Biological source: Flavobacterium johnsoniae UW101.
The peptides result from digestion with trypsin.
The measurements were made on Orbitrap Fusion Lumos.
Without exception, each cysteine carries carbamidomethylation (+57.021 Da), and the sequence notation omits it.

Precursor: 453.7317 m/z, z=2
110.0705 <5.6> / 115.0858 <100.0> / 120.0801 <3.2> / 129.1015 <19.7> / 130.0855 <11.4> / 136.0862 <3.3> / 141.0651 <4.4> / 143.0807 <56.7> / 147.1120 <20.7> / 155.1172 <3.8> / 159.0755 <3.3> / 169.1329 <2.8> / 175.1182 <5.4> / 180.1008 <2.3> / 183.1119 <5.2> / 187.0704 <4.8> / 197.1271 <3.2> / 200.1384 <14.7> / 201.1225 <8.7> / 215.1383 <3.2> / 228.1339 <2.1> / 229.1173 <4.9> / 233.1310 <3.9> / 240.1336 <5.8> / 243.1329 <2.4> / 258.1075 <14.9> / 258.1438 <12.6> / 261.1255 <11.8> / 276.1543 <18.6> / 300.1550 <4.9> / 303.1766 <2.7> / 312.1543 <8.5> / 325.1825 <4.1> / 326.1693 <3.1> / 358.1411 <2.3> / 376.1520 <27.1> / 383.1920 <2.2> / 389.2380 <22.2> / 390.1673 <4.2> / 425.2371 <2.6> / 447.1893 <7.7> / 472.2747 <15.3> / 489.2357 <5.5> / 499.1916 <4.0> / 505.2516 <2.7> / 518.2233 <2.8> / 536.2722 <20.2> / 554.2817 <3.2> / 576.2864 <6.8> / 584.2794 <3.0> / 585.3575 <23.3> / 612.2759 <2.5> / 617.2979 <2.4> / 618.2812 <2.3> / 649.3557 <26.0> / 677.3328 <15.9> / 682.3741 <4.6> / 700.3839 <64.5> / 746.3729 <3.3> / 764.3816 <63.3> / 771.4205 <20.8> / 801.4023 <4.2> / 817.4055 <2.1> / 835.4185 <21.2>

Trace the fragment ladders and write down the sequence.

Charge 2+ and m/z 453.7317 put the neutral mass of the precursor at 905.449 Da.

y series read C-terminus first; origin at water plus a proton (19.018):
y1 147.1120: +128.0942 = K
y2 276.1543: +129.0423 = E
y3 389.2380: +113.0837 = L/I
y4 536.2722: +147.0342 = M(+15.99)
y5 649.3557: +113.0835 = L/I
y6 764.3816: +115.0259 = D
y7 835.4185: +71.0369 = A
Spacing between the final y ion and MH+: 71.04 = A

b ladder, starting at 1.007 for a proton, read from the N-terminus:
b2 143.0807: +142.0734 = maybe A + A
b3 258.1075: +115.0268 = D
b5 518.2233: +260.1158 = a gap that fits L/I + M(+15.99), or P + Y (order open)
End of the b ladder to MH+ - H2O: 370.22 = an unassigned stretch

AADLM(+15.99)IEK, calculated mass 905.453 Da, is the peptide that was matched. These steps cannot tell L from I.

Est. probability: 0.99
Annotated peaks: 115.0858 a2, 129.1015 y1-18, 130.0855 y1-17, 143.0807 b2, 147.1120 y1, 159.0755 int(AD-28), 187.0704 int(AD), 201.1225 int(DL-28), 215.1383 int(IE-28), 229.1173 int(DL), 233.1310 int(LM(+15.99)-28), 243.1329 int(IE), 258.1075 b3, 258.1438 y2-18, 261.1255 int(LM(+15.99)), 276.1543 y2, 300.1550 int(ADL), 325.1825 y5^2, 376.1520 int(DLM(+15.99)), 389.2380 y3, 390.1673 int(M(+15.99)IE), 447.1893 int(ADLM(+15.99)), 472.2747 y4-64, 489.2357 int(DLM(+15.99)I), 518.2233 b5, 536.2722 y4, 585.3575 y5-64, 649.3557 y5, 700.3839 y6-64, 746.3729 y6-18, 764.3816 y6, 771.4205 y7-64, 817.4055 y7-18, 835.4185 y7